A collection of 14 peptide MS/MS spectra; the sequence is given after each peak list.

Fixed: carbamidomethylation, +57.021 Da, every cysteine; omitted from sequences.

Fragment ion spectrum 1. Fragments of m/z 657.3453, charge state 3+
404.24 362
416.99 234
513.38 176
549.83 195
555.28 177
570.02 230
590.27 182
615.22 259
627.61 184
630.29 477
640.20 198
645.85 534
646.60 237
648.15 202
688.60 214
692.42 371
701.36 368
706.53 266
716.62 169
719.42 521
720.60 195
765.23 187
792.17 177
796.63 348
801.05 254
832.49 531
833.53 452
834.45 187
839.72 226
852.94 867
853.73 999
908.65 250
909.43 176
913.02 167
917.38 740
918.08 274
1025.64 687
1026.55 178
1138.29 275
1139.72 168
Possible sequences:
1) HQLLAEFDALIEADKEK, probability 0.99
PTMs: none
Chemical formula: C88H140N22O29
Monoisotopic mass: 1969.0157 Da
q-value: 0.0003
Marked peaks:
404.24,y3
416.99,y7²⁺
513.38,b9²⁺
570.02,b10²⁺
590.27,y5
640.20,y11²⁺
692.42,b6
719.42,y6
720.60,y6 13C
796.63,y14²⁺
832.49,y7
852.94,y15²⁺
917.38,y16²⁺
1025.64,b9
1026.55,b9 13C

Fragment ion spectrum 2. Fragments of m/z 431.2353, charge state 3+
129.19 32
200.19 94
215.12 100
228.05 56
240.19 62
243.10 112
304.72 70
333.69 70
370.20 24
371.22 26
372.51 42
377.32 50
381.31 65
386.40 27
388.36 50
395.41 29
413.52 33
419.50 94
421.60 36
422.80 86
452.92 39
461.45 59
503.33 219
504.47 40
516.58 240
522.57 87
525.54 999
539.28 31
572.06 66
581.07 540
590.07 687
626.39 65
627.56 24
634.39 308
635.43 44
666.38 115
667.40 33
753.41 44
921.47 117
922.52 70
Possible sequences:
1) LEKPASYDQIK, probability 0.99
PTMs: none
Chemical formula: C58H94N14O19
Monoisotopic mass: 1290.6820 Da
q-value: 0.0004
Marked peaks:
129.19,y1-H2O
215.12,a2
243.10,b2
304.72,b6-H2O²⁺
333.69,y5²⁺
370.20,y3-H2O
377.32,y6²⁺
388.36,y3
395.41,b7²⁺
461.45,y8²⁺
503.33,y4
504.47,y4 13C
516.58,y9-H2O²⁺ or b9²⁺
525.54,y9²⁺
539.28,b5
581.07,y10-H2O²⁺
590.07,y10²⁺
626.39,b6
627.56,b6 13C
666.38,y5
667.40,y5 13C
753.41,y6
921.47,y8
922.52,y8 13C

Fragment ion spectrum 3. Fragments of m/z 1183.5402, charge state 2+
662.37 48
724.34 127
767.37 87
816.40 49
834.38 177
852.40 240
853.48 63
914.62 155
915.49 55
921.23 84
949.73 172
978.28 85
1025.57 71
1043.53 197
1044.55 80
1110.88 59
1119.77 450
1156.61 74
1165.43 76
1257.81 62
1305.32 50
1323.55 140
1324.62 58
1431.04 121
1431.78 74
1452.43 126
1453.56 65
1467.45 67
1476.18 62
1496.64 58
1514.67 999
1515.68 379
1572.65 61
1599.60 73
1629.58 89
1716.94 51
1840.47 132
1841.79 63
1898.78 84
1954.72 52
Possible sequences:
1) AGPWGGPGGDPCTIEFGSSEFLK, probability 0.99
PTMs: only the fixed ones
Chemical formula: C106H152N26O34S
Monoisotopic mass: 2365.0685 Da
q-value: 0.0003
Marked peaks:
662.37,b8-H2O
767.37,y7
834.38,b10-H2O
852.40,b10
853.48,b10 13C
914.62,y8
915.49,y8 13C
921.23,y17²⁺
949.73,y18²⁺
978.28,y19²⁺
1025.57,y9-H2O
1043.53,y9
1044.55,y9 13C
1119.77,y21²⁺
1156.61,y10
1257.81,y11
1323.55,b14
1324.62,b14 13C
1452.43,b15
1453.56,b15 13C
1496.64,y13-H2O
1514.67,y13
1515.68,y13 13C
1599.60,b16
1629.58,y14
1954.72,y19

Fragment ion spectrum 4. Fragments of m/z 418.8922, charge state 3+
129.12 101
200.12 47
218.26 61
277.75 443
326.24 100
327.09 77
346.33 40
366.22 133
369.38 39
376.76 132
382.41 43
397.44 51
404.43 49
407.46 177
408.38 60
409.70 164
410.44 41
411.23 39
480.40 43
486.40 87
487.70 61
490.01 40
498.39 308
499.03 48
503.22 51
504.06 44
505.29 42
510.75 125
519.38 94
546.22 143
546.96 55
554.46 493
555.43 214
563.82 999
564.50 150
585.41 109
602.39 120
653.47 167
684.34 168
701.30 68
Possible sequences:
1) KMNEVVHAQAK, probability 0.99
PTMs: none
Chemical formula: C53H91N17O16S
Monoisotopic mass: 1253.6550 Da
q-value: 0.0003
Marked peaks:
129.12,y1-H2O
218.26,y2
277.75,y5²⁺
376.76,y7²⁺
498.39,y9²⁺
503.22,b4
519.38,b9²⁺
554.46,y5
555.43,y5 13C
563.82,y10²⁺
602.39,b5
653.47,y6
701.30,b6

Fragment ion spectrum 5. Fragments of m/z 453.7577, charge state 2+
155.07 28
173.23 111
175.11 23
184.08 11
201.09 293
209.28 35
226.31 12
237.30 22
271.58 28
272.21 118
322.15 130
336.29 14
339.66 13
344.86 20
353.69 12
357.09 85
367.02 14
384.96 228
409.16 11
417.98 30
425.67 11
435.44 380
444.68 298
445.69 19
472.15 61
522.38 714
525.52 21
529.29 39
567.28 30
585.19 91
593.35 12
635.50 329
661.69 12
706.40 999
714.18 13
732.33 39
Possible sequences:
1) AEALSLFR, probability 0.99
PTMs: none
Chemical formula: C41H67N11O12
Monoisotopic mass: 905.4971 Da
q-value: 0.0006
Marked peaks:
173.23,a2
175.11,y1
201.09,b2
272.21,b3
322.15,y2
344.86,y6-H2O²⁺
384.96,b4
435.44,y3
444.68,p-H2O²⁺
472.15,b5
522.38,y4
567.28,b6-H2O
585.19,b6
635.50,y5
706.40,y6
732.33,b7

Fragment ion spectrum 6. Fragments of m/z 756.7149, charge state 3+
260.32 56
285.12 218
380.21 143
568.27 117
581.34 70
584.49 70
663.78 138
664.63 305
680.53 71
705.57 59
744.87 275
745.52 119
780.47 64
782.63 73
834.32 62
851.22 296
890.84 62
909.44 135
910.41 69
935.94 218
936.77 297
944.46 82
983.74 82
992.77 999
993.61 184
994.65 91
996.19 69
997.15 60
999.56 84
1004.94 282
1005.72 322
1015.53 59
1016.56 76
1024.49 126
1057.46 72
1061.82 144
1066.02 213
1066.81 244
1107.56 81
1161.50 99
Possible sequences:
1) HFIGLPDLTLHDGFSENDIK, probability 0.99
PTMs: none
Chemical formula: C103H154N26O32
Monoisotopic mass: 2267.1222 Da
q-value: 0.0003
Marked peaks:
260.32,y2
285.12,b2
380.21,b3-H2O
568.27,b5
581.34,y10²⁺
664.63,b18-H2O³⁺ or b18-NH3³⁺
680.53,b12²⁺
744.87,y13²⁺
780.47,b7
782.63,b14²⁺
834.32,y7-H2O
851.22,y15²⁺
909.44,y8
910.41,y8 13C
935.94,y17²⁺
992.77,y18²⁺
996.19,b18-H2O²⁺
1004.94,b18²⁺
1024.49,y9
1061.82,b19²⁺
1066.02,y19²⁺
1107.56,b10
1161.50,y10

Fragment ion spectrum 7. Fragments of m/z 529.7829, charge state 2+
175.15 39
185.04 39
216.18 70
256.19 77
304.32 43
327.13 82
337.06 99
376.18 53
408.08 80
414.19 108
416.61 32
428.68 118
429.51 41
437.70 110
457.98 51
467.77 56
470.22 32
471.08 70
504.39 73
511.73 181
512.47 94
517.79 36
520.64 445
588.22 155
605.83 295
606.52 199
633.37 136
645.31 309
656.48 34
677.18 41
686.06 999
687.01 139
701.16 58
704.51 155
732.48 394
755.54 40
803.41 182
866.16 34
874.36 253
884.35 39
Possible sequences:
1) ALAASGGNIER, probability 0.99
PTMs: none
Chemical formula: C43H75N15O16
Monoisotopic mass: 1057.5516 Da
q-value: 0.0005
Marked peaks:
175.15,y1
185.04,b2
256.19,b3
327.13,b4
414.19,b5
428.68,y9-H2O²⁺
437.70,y9²⁺
471.08,b6
520.64,p-H2O²⁺
588.22,y5
645.31,y6
732.48,y7
803.41,y8
874.36,y9
884.35,b10

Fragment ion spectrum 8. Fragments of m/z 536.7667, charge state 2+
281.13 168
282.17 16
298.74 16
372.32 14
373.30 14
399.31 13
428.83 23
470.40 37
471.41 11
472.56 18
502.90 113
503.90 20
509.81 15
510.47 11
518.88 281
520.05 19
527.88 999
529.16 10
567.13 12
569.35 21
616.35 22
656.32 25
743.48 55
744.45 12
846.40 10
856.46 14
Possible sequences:
1) ESISSVGHEK, probability 0.99
PTMs: none
Chemical formula: C44H73N13O18
Monoisotopic mass: 1071.5197 Da
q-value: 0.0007
Marked peaks:
428.83,y8²⁺
470.40,y4
471.41,y4 13C
527.88,p-H2O²⁺
569.35,y5
656.32,y6
743.48,y7
744.45,y7 13C

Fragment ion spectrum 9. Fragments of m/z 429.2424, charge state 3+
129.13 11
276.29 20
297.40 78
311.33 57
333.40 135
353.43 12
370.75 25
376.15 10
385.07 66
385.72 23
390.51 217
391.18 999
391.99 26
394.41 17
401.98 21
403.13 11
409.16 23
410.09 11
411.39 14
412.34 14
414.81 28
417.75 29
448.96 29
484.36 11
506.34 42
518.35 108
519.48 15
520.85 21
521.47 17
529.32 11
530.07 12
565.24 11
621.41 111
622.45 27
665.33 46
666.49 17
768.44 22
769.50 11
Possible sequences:
1) DLRVHFKNTR, probability 0.99
PTMs: none
Chemical formula: C56H92N20O15
Monoisotopic mass: 1284.7051 Da
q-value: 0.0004
Marked peaks:
311.33,b5²⁺
333.40,y5²⁺
390.51,y3
391.18,y9³⁺
401.98,y6²⁺
448.96,b7²⁺
518.35,y4
519.48,y4 13C
621.41,b5
622.45,b5 13C
665.33,y5
666.49,y5 13C
768.44,b6
769.50,b6 13C

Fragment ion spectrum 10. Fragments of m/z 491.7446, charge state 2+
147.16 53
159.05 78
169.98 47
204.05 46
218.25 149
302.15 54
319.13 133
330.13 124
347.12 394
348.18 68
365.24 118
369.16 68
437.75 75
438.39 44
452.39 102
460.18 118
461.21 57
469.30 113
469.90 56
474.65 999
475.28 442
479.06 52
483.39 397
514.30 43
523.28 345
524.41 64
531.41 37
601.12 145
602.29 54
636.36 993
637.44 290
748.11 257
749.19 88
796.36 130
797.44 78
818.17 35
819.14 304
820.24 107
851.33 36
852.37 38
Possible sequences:
1) WCLASFAK, probability 0.99
PTMs: only the fixed ones
Chemical formula: C46H67N11O11S
Monoisotopic mass: 981.4742 Da
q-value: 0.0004
Marked peaks:
147.16,y1
218.25,y2
319.13,a2
330.13,b2-NH3
347.12,b2
365.24,y3
452.39,y4
460.18,b3
523.28,y5
524.41,y5 13C
636.36,y6
637.44,y6 13C
796.36,y7
797.44,y7 13C

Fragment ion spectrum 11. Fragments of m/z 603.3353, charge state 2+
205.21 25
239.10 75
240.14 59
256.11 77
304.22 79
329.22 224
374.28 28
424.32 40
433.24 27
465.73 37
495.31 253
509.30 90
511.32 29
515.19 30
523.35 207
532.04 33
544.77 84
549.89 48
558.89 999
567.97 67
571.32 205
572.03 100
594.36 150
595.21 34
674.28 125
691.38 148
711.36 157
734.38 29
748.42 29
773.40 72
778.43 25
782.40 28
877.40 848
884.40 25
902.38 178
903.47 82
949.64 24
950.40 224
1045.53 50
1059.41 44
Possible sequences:
1) VRPAAPVGEPAAA, probability 0.99
PTMs: none
Chemical formula: C53H88N16O16
Monoisotopic mass: 1204.6564 Da
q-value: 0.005
Marked peaks:
239.10,b2-NH3
256.11,b2
329.22,y4
424.32,b4
495.31,b5
515.19,y6
523.35,b11²⁺
544.77,y12-H2O²⁺
558.89,b12²⁺
594.36,p-H2O²⁺
674.28,b7-NH3
691.38,b7
711.36,y8
748.42,b8
782.40,y9
877.40,b9
950.40,y11
1045.53,b11

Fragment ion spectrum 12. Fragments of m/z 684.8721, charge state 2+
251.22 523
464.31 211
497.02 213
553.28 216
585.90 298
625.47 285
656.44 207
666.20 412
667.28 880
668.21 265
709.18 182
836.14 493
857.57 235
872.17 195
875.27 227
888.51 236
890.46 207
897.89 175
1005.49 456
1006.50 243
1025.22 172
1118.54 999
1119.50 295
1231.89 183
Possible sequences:
1) HLLDETISDVVK, probability 0.90
PTMs: none
Chemical formula: C60H101N15O21
Monoisotopic mass: 1367.7296 Da
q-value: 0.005
Marked peaks:
251.22,b2
709.18,b6
890.46,y8
1005.49,y9
1118.54,y10
1119.50,y10 13C
1231.89,y11

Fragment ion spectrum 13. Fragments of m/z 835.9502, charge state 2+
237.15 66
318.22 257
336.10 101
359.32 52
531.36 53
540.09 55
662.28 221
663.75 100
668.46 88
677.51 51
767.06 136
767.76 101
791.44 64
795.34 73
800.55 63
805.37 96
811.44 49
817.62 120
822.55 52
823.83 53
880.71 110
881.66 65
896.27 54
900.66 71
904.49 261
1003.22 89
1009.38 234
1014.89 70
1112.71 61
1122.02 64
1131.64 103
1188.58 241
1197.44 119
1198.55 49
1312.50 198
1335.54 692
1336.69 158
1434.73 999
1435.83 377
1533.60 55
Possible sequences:
1) HVVFGQVIEGMDIVK, probability 0.99
PTMs: none
Chemical formula: C76H123N19O21S
Monoisotopic mass: 1669.8862 Da
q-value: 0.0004
Marked peaks:
237.15,b2
318.22,b3-H2O
336.10,b3
359.32,y3
540.09,b5
662.28,y6
668.46,b6 or y12²⁺
767.76,y14²⁺
791.44,y7
880.71,b8
881.66,b8 13C
904.49,y8
1003.22,y9
1009.38,b9
1131.64,y10
1188.58,y11
1197.44,b11
1198.55,b11 13C
1312.50,b12
1335.54,y12
1336.69,y12 13C
1434.73,y13
1435.83,y13 13C
1533.60,y14

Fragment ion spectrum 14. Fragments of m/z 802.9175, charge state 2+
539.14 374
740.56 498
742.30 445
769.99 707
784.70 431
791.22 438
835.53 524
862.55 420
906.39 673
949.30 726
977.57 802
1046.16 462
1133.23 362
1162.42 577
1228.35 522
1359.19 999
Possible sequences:
1) DAAGEALAAFESLLAR, probability 0.90
PTMs: none
Chemical formula: C70H113N19O24
Monoisotopic mass: 1603.8206 Da
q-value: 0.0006
Marked peaks:
769.99,b9
906.39,y8
977.57,y9
1046.16,b11
1133.23,b12
1228.35,b13-H2O
1359.19,b14

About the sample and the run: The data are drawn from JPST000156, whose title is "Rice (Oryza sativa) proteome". The sample material stems from Oryza sativa. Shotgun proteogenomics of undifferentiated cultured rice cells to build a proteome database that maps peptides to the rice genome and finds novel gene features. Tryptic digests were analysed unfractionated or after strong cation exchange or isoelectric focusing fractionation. The peptides result from digestion with trypsin. The spectra were recorded on LTQ Orbitrap. Fragments were measured at unit resolution, so match them within 0.5 m/z.